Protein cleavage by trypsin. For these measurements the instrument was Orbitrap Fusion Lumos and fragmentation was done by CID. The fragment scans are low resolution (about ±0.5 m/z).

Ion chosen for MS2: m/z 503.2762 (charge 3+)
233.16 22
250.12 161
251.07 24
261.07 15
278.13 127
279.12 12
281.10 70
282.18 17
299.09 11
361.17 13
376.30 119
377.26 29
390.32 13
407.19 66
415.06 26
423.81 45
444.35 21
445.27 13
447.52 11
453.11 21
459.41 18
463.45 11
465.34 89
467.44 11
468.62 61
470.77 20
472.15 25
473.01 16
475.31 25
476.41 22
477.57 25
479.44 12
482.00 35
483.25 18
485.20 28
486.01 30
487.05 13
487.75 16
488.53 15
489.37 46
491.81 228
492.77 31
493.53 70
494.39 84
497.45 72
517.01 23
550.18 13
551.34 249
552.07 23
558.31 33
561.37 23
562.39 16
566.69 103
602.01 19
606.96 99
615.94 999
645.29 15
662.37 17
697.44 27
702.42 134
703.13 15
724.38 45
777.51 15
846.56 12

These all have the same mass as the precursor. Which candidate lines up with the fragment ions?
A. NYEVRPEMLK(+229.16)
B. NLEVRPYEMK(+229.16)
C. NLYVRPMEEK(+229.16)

The answer is A, NYEVRPEMLK(+229.16).

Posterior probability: 99%
Matched peaks: 615.94 is y(8)++; 551.34 is y(7)++; 250.12 is a(2)+; 278.13 is b(2)+; 376.30 is y(1)+; 566.69 is b(9)++; 606.96 is y(8)-H2O++; 465.34 is y(9)+++; 407.19 is b(3)+; 489.37 is y(2)+; 423.81 is y(5)++; 377.26 is y(1)+ isotope; 697.44 is y(9)++